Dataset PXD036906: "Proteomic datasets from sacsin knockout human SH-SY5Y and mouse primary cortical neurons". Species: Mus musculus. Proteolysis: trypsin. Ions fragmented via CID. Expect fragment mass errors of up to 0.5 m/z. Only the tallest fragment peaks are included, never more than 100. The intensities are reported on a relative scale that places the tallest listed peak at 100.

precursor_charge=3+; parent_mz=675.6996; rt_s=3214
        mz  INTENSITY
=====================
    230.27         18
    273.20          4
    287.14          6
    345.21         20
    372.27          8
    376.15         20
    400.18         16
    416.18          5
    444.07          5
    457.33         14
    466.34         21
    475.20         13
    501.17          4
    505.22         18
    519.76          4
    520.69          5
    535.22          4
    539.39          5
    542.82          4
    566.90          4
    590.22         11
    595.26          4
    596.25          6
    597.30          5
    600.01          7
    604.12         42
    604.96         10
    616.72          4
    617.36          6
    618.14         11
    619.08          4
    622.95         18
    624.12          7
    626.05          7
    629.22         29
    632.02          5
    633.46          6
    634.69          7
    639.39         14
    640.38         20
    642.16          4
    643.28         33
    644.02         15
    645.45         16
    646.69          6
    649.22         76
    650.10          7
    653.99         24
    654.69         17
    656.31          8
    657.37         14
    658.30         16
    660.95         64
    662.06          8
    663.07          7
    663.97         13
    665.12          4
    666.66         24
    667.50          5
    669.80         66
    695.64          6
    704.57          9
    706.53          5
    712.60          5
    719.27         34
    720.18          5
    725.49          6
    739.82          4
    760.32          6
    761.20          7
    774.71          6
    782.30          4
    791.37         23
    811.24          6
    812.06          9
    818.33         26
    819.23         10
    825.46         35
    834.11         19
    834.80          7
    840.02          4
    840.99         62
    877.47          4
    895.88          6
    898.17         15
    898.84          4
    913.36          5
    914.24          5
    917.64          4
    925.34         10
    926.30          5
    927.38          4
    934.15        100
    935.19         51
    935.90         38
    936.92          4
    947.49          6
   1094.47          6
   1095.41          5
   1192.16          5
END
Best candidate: [TMT6plex]-DVGC[Carbamidomethyl]NRFEVTLEK[TMT6plex]
Conf.: 0.99
Modified residues: a TMT 6/10/11-plex tag on the N-terminus, carbamidomethylation on C4 and a TMT 6/10/11-plex tag on K13 | Theoretical neutral mass: 2024.0767 Da | Mass error: +0.2 ppm | Intensity explained: 41% | Bonds covered: 11 of 12 | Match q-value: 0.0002 | Observed mass: 2024.077 Da
Peak identities: 345.21 b1 | 376.15 y1 | 416.18 a2 | 444.07 b2 | 457.33 b6-H2O++ | 466.34 b6++ | 501.17 b3 | 505.22 y2 | 604.12 b8++ | 618.14 y3 | 619.08 y3 isotope | 643.28 b4-H2O | 653.99 b9++ | 660.95 b4 | 662.06 b4 isotope | 669.80 parent-H2O+++ | 704.57 b10++ | 719.27 y4 | 720.18 y4 isotope | 791.37 y11++ | 818.33 y5 | 819.23 y5 isotope | 825.46 b12++ | 840.99 y12++ | 947.49 y6 | 1094.47 y7 | 1095.41 y7 isotope